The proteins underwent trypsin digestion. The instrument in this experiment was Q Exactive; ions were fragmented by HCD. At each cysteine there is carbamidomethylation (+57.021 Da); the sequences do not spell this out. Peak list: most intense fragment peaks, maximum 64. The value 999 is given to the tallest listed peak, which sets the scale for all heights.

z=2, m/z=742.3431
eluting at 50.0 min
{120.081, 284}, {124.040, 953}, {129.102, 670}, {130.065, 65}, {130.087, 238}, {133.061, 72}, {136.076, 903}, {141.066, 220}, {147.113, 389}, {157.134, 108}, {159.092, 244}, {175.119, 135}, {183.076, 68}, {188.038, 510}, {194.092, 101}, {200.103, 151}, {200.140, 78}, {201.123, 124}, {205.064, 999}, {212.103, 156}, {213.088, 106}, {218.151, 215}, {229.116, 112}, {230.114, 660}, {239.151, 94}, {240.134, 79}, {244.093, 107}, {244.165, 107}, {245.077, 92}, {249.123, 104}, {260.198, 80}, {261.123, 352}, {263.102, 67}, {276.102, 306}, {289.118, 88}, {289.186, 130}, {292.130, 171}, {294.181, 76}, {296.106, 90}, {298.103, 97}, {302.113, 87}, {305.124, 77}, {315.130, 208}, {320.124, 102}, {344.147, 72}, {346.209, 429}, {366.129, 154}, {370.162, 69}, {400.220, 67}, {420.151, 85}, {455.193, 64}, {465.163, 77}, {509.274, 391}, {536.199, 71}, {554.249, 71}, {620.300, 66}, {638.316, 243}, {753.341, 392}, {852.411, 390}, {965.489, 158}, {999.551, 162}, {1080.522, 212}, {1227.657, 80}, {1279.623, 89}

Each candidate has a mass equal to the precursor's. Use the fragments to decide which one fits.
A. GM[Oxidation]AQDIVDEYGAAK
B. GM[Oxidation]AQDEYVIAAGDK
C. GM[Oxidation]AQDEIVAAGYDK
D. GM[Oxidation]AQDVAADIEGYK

Result: A, GM[Oxidation]AQDIVDEYGAAK. Ion types: b and y; matched: 13 for A, 6 for B, 6 for C and 6 for D.

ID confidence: 99%
Identified fragments: 129.10 y_1-18 | 130.09 y_1-17 | 136.08 Imm-Y | 141.07 b_2-64 | 147.11 y_1 | 200.10 internal AQ | 200.14 y_2-18 | 201.12 y_2-17 | 205.06 b_2 | 212.10 b_3-64 | 218.15 y_2 | 229.12 internal DI | 244.09 internal QD | 245.08 internal DE | 276.10 b_3 | 289.19 y_3 | 292.13 internal YGA | 315.13 internal AQD | 344.15 internal VDE | 346.21 y_4 | 455.19 b_5-64 | 465.16 internal DEYG | 509.27 y_5 | 620.30 y_6-18 | 638.32 y_6 | 753.34 y_7 | 852.41 y_8 | 965.49 y_9 | 1080.52 y_10 | 1279.62 y_12